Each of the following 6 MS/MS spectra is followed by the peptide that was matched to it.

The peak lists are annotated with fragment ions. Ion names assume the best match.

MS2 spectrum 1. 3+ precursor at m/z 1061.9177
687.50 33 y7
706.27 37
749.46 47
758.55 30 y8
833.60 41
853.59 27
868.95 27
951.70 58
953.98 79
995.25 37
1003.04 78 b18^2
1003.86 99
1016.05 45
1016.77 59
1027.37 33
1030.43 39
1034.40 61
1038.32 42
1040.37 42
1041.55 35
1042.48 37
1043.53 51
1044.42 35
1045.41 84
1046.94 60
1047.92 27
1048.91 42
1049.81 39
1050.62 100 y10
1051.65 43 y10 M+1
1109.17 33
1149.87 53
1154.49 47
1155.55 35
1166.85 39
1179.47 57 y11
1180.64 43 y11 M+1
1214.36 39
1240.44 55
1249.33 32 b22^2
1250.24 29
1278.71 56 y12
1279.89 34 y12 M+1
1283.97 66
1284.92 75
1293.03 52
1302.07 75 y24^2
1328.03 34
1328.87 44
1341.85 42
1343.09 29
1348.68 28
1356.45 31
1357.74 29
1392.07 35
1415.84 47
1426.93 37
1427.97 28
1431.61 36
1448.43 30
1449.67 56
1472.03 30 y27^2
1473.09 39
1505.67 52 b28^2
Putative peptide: KLIVQPNTRLEGSEVQLVEYEASAAGLIR - 90%

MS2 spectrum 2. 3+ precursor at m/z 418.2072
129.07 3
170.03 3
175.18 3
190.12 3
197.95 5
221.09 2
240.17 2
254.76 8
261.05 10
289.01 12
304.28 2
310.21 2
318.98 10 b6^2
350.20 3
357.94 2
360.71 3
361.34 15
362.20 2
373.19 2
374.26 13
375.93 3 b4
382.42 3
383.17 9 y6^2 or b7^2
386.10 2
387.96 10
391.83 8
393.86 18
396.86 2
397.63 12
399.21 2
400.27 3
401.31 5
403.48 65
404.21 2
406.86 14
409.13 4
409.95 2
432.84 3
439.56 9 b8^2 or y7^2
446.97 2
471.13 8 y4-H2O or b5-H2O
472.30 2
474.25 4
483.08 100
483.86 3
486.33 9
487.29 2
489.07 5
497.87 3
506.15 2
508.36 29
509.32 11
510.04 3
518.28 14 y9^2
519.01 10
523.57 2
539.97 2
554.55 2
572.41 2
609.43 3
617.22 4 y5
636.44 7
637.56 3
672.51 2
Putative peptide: GC[Carbamidomethyl]GTLFKNAER - 90%

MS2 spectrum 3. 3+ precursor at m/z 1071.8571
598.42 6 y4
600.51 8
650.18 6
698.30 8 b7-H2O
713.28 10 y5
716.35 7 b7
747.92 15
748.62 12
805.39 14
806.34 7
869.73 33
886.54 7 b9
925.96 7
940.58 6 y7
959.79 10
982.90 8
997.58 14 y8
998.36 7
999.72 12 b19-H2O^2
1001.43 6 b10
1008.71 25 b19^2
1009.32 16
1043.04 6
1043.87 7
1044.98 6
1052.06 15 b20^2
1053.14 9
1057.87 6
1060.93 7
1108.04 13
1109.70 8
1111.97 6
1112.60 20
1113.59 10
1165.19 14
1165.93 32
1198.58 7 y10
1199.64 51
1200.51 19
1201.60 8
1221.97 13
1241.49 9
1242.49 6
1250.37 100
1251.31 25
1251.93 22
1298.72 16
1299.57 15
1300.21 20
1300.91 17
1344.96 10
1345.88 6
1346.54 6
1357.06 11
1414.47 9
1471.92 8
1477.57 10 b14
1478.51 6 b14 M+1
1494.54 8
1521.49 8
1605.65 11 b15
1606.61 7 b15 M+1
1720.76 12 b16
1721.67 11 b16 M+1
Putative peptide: SSVDDLVGIDYSLLKDPVVSNGNLDM[Oxidation]EFR - 99%

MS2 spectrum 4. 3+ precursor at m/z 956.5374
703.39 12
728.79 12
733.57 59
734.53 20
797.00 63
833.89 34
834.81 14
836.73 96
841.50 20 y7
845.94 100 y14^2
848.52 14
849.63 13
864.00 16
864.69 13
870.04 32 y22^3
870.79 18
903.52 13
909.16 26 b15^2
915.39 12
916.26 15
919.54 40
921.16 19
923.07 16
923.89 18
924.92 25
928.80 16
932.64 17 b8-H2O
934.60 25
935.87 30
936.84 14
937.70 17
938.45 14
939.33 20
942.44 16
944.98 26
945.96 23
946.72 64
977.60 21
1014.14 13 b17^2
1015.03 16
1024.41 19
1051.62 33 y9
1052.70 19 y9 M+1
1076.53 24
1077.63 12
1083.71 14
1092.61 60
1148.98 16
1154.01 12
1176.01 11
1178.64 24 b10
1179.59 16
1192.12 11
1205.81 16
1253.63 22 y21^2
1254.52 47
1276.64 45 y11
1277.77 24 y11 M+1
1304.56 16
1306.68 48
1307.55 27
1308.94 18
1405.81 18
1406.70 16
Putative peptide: IFTPLLHKIDREKPQPIPYVYGSR - 90%

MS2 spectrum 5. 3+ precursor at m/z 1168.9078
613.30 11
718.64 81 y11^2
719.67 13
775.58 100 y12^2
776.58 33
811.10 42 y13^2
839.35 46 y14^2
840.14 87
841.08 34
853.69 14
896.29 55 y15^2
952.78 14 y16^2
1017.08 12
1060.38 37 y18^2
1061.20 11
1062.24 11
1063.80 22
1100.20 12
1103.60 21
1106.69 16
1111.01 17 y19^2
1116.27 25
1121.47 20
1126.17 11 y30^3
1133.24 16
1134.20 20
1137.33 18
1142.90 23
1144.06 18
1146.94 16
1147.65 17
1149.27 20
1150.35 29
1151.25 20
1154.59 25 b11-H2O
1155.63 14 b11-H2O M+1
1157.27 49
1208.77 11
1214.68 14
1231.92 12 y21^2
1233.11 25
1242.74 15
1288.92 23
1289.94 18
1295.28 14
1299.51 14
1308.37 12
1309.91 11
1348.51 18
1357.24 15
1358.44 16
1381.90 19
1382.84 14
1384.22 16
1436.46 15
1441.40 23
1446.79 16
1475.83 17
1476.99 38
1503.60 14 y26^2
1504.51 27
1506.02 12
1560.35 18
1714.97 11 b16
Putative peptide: EAGELDESVLELTSQILGANPDFATLWNC[Carbamidomethyl]RR - 90%

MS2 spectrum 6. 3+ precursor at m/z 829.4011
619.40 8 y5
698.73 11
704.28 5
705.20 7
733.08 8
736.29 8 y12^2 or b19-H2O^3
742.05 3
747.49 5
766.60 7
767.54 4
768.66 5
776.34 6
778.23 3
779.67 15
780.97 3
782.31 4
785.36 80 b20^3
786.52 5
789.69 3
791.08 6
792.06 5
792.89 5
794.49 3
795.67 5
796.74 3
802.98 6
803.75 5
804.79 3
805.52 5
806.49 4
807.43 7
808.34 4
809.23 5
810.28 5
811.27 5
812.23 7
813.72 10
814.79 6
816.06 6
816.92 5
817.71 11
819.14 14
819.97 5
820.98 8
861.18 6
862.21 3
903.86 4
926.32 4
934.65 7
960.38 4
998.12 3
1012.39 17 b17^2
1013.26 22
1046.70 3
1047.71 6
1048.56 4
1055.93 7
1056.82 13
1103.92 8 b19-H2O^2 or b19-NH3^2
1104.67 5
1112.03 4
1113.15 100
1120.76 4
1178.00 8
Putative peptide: IKADYAQLLEDM[Oxidation]QNAFRSLED - 90%

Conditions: Sample: Mus musculus. The peptides come from proteins digested with trypsin. The spectra were recorded on LTQ Orbitrap. MS2 resolution: low (0.5 m/z tolerance).